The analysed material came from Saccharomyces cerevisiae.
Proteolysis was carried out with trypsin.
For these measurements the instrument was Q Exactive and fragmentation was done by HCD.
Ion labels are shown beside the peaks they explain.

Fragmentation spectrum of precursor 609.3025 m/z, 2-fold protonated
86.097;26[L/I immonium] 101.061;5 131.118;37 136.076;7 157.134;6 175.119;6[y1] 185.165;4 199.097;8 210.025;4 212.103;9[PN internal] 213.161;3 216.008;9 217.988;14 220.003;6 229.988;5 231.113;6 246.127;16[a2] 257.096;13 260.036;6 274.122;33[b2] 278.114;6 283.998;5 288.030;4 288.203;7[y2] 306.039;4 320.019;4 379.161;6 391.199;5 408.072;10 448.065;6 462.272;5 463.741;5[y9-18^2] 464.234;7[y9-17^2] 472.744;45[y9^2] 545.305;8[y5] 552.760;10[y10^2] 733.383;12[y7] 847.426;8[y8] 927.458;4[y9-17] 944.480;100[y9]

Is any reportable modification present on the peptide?
Yes. Modification(s): carbamidomethylation on C2.

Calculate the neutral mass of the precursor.
1216.590 Da. Working: subtract the proton mass 1.00728 from the m/z, then multiply by 2.

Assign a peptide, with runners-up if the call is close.
LC[+57.0215]PNSTGAELR (prob. 0.99)

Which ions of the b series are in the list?
b2.

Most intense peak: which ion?
m/z 944.480 is identified as y9, representing the last 9 residues (PNSTGAELR), charge 1+.